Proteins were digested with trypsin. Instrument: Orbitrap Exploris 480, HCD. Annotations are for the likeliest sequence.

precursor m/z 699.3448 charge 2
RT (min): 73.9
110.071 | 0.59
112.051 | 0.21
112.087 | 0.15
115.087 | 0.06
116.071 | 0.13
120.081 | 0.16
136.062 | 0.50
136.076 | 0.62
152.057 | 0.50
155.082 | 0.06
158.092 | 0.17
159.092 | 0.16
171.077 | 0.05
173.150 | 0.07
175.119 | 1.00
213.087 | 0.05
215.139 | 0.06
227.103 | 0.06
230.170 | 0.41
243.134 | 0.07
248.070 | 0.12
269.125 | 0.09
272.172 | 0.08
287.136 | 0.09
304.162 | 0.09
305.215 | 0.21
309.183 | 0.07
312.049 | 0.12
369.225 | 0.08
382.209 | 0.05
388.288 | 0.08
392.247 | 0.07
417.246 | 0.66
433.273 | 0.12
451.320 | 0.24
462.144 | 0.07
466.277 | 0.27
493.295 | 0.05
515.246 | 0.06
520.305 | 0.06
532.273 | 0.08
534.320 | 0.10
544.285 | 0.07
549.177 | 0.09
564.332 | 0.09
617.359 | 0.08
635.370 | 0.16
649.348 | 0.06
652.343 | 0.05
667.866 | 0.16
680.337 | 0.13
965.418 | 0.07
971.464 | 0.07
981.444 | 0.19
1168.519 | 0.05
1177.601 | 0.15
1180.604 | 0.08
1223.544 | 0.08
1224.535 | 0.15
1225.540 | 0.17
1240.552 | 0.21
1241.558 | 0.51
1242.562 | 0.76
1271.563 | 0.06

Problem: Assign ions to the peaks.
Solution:
175.119: y1 +R
304.162: y2 +E
417.246: y3 +L
532.273: y4 +D
965.418: y7 +SC[Carbamidomethyl]W
433.273: b1 +[TMTpro]-Q
520.305: b2 +S
680.337: b3 +C[Carbamidomethyl]
981.444: b5 +WD
158.092: y1-NH3
287.136: y2-NH3
515.246: y4-NH3
652.343: a3
462.144: internal C[Carbamidomethyl]WD
549.177: internal SC[Carbamidomethyl]WD
112.087: immonium R-NH3
159.092: immonium W
305.215: whole tag

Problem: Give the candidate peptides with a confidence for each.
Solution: [TMTpro]-QSC[Carbamidomethyl]WDLER (confidence 99%)

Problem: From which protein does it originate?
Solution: Golgin subfamily A member 3 (GOLGA3, Q08378), residues 475 to 482.

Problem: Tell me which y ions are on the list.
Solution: y1, y2, y3, y4 and y7.

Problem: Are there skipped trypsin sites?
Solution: No, none.